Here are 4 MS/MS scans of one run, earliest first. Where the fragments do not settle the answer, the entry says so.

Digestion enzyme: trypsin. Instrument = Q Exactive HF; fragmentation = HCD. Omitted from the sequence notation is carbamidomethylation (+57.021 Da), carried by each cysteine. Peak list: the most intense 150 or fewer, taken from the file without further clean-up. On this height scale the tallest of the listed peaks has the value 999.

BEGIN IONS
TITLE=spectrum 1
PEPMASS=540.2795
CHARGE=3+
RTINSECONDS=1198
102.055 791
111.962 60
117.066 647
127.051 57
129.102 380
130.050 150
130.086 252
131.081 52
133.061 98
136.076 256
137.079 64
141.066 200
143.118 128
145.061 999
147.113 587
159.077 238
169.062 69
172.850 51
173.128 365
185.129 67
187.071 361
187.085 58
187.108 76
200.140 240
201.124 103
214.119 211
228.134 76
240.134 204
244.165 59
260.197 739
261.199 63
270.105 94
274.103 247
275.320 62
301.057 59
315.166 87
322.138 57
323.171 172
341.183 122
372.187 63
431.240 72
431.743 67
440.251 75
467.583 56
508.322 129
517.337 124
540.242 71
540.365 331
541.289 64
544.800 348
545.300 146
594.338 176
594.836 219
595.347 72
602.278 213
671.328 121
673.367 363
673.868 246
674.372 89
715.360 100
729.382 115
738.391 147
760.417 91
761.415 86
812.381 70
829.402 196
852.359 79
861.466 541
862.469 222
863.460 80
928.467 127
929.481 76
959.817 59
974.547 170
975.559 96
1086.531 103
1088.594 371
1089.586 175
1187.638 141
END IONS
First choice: SGEGTVNITNEKD(me)IK, probability 0.65 or SGEGTVNITNEK(me)DIK, probability 0.25
Peak labels (best match):
147.113,y1
260.197,y2
517.337,y4
760.417,y6
861.466,y7
431.240,y7 2+
974.547,y8
1088.594,y9
544.800,y9 2+
594.338,y10 2+
673.367,y12 2+
145.061,b2
274.103,b3
129.102,y1-H2O
130.086,y1-NH3
729.382,y13-NH3 2+
127.051,b2-H2O
671.328,b13-H2O 2+
117.066,a2
131.081,int. GT-CO
141.066,int. GT-H2O
159.077,int. GT
169.062,int. GE-H2O
173.128,int. TV-CO
187.071,int. GE
200.140,int. NI-CO
201.124,int. TV
214.119,int. VN
228.134,int. NI
315.166,int. TVN
372.187,int. NEK
102.055,Imm-E
261.199,y2 M+1
431.743,y7 2+ M+1
545.300,y9 2+ M+1
594.836,y10 2+ M+1
673.868,y12 2+ M+1
674.372,y12 2+ M+2
761.415,y6 M+1
862.469,y7 M+1

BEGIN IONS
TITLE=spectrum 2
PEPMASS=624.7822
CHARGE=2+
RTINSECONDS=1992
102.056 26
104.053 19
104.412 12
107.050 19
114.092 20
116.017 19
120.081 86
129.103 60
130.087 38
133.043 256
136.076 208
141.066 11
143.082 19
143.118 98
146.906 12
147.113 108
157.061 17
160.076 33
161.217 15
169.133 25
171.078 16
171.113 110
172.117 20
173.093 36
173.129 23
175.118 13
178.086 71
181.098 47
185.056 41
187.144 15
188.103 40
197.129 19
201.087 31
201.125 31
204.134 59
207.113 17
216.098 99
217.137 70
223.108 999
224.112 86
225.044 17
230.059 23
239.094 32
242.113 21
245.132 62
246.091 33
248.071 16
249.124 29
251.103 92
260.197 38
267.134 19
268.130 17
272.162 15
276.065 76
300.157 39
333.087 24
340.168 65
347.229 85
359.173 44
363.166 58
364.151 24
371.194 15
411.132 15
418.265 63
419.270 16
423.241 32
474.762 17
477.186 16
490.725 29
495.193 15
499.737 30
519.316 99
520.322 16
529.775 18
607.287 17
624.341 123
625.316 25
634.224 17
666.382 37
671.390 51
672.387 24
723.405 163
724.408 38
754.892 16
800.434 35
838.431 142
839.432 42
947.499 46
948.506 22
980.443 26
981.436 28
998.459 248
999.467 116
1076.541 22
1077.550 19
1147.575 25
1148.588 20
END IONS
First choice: SYCDGFTASLK, probability 0.99
Mass error: +0.5 ppm
Matched intensity: 63%
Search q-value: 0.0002
Termini: one end was not made by the enzyme
Peak labels:
147.113,y1
260.197,y2
347.229,y3
418.265,y4
519.316,y5
666.382,y6
723.405,y7
838.431,y8
998.459,y9
499.737,y9 2+
251.103,b2
411.132,b3
129.103,y1-H2O
130.087,y1-NH3
980.443,y9-H2O
981.436,y9-NH3
490.725,y9-H2O 2+
223.108,a2
173.093,int. TA
173.129,int. SL-CO
201.125,int. SL
248.071,int. CD-CO
249.124,int. FT
272.162,int. ASL
276.065,int. CD
333.087,int. CDG
120.081,Imm-F
133.043,Imm-C(cam)
136.076,Imm-Y
224.112,a2 M+1
419.270,y4 M+1
520.322,y5 M+1
724.408,y7 M+1
839.432,y8 M+1
999.467,y9 M+1

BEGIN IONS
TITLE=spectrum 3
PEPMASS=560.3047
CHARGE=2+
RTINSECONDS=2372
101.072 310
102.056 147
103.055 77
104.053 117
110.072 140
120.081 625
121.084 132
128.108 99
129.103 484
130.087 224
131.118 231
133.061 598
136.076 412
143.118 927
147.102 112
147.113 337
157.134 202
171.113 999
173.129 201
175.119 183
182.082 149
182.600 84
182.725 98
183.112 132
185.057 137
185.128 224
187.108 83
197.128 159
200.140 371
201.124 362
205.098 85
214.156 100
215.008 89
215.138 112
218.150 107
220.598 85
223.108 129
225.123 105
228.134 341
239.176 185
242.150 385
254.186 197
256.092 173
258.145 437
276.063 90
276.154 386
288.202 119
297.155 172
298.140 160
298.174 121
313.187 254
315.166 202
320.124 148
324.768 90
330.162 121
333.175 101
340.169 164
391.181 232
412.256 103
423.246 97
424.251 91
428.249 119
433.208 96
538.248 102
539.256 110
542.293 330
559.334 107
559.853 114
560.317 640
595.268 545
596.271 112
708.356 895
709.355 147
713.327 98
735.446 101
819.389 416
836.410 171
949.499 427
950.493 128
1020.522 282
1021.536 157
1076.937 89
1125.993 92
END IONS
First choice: VALQLGFDEK, probability 0.99
Mass error: -2.1 ppm
Matched intensity: 54%
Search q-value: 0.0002
Termini: one end was not made by the enzyme
Peak labels:
147.113,y1
276.154,y2
391.181,y3
538.248,y4
595.268,y5
298.140,y5 2+
708.356,y6
836.410,y7
949.499,y8
1020.522,y9
171.113,b2
412.256,b4
129.103,y1-H2O
130.087,y1-NH3
258.145,y2-H2O
819.389,y7-NH3
143.118,a2
157.134,int. AL-CO
185.128,int. AL
205.098,int. GF
214.156,int. LQ-CO
242.150,int. LQ
313.187,int. ALQ
320.124,int. GFD
433.208,int. LGFD
101.072,Imm-Q
102.056,Imm-E
120.081,Imm-F
121.084,Imm-F M+1
596.271,y5 M+1
709.355,y6 M+1

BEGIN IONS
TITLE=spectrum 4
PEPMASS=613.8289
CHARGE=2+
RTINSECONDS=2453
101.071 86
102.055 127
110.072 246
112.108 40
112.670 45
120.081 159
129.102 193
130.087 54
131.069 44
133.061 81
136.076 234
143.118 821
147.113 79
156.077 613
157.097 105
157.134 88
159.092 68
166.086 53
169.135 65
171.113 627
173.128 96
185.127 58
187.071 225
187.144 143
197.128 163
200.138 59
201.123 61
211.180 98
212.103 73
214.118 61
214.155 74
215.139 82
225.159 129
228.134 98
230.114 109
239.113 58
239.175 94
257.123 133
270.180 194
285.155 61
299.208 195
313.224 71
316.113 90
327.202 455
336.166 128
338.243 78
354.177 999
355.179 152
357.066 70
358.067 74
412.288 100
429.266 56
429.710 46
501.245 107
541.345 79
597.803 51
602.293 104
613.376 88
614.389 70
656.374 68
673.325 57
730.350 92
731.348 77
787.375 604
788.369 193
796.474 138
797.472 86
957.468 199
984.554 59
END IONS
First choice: GIVGIGGATFPTH, probability 0.99
Mass error: -1.9 ppm
Matched intensity: 64%
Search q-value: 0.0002
Termini: one end was not made by the enzyme
Peak labels:
156.077,y1
257.123,y2
354.177,y3
501.245,y4
602.293,y5
673.325,y6
730.350,y7
787.375,y8
957.468,y10
171.113,b2
270.180,b3
327.202,b4
239.113,y2-H2O
336.166,y3-H2O
143.118,a2
299.208,a4
129.102,int. VG-CO
157.097,int. VG
212.103,int. GAT-H2O
228.134,int. GIG
230.114,int. GAT
285.155,int. GIGG
110.072,Imm-H
120.081,Imm-F
355.179,y3 M+1
731.348,y7 M+1